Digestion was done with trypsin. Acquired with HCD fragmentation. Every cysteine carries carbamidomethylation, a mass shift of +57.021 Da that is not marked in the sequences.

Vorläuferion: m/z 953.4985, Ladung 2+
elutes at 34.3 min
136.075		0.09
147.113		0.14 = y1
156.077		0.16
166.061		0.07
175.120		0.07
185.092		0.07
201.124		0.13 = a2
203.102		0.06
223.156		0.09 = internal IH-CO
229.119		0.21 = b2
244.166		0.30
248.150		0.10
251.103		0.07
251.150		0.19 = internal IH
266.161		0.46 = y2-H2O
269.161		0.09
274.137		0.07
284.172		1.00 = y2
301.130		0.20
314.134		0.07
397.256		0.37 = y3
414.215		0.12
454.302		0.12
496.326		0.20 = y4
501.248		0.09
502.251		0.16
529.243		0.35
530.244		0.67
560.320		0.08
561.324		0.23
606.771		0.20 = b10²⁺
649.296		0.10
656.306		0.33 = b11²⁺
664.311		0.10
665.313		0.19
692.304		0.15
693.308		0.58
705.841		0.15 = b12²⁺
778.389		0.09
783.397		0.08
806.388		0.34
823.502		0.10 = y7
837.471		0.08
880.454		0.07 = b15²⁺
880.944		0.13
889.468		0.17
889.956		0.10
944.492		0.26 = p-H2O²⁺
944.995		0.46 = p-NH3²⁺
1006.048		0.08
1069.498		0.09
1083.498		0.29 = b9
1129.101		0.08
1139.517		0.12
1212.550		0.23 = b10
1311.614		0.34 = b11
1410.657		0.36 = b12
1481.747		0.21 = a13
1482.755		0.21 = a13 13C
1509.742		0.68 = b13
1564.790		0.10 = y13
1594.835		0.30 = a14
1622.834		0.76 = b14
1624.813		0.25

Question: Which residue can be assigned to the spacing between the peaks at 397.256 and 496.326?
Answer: Measured gap 99.070 versus residue mass 99.068: a match to valine (V).

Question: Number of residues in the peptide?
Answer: It contains 16 residues.

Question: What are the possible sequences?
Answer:
1) EVIPDREEDEVVVIHK [high, 99%]

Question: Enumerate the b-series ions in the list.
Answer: b2, b9, b10, b11, b12, b13, b14 and b15.

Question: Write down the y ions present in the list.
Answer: y1, y2, y3, y4, y7 and y13.

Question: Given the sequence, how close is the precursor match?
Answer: m/z calculated: 953.4995. Resulting error: -1.0 ppm.